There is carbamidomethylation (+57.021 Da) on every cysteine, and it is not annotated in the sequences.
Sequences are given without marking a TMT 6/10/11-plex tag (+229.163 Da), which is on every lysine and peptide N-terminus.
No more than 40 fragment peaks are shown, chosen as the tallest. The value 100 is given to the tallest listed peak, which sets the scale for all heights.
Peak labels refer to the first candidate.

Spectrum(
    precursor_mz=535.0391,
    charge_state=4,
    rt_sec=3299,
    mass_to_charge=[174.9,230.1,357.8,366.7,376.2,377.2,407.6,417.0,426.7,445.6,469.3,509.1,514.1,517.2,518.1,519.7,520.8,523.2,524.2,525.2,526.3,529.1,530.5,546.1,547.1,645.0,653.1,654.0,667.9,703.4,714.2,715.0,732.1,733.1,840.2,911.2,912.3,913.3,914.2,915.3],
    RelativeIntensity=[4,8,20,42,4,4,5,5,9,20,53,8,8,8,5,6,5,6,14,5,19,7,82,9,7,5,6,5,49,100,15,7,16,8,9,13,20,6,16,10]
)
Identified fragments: 174.9 y1 +R; 732.1 y6; 366.7 y6²⁺; 523.2 y10²⁺; 667.9 b11²⁺; 703.4 b12²⁺ +A; 514.1 y10-H2O²⁺; 417.0 a2; 714.2 b5 or y6-H2O; 530.5 parent-H2O⁴⁺; 733.1 y6 13C
Assignment: TNVLGHLQQGGAPTPFDR
Certainty: 90%
Chemical formula: C91[13C]4H150N27[15N]O28 | Bond coverage: 4 of 17 | Source protein: ATP-dependent 6-phosphofructokinase, liver type (Pfkl, P12382) | Species: Mus musculus | Order taken from the database: T1-Q8, Q9-G11, P13-D17

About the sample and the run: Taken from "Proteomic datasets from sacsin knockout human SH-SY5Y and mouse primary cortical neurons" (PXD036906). The material is from Mus musculus. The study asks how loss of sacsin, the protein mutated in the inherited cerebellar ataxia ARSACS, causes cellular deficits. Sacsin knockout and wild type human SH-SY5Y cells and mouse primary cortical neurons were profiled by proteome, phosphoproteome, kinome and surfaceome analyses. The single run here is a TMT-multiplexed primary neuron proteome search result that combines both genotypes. Protein cleavage by trypsin. Fragmentation method: CID. Fragment masses are of low resolution, good to about 0.5 m/z.